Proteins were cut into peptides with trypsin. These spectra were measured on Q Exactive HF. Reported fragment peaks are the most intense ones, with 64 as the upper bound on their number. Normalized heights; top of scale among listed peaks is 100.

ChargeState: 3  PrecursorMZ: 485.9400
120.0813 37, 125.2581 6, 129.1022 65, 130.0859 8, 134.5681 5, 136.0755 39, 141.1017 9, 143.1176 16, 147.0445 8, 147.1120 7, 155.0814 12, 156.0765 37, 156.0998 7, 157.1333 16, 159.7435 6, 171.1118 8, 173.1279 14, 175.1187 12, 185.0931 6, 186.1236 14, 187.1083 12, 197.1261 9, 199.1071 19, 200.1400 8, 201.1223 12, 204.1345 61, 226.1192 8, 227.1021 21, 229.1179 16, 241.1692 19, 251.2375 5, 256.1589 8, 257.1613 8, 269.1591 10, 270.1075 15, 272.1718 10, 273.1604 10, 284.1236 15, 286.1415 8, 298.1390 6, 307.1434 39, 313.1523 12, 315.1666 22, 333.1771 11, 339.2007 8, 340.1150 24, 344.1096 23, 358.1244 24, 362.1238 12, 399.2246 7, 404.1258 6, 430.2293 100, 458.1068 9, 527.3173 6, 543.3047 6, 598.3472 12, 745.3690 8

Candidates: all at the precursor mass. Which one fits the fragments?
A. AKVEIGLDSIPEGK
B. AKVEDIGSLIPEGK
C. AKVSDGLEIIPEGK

AKVEIGLDSIPEGK, labeled A. Compare the matched b and y ions: 8 for A, 6 for B and 6 for C.

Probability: 0.99
Labelled peaks: {"430.2293": "y4", "129.1022": "y1-H2O", "204.1345": "y2", "315.1666": "y3-H2O", "284.1236": "internal-PEG", "186.1236": "y2-H2O", "598.3472": "b6", "187.1083": "y2-NH3", "333.1771": "y3", "141.1017": "b3-H2O++", "200.1400": "b2", "745.3690": "y7", "286.1415": "internal-GLD", "130.0859": "y1-NH3", "147.1120": "y1", "399.2246": "internal-VEIG", "543.3047": "y5"}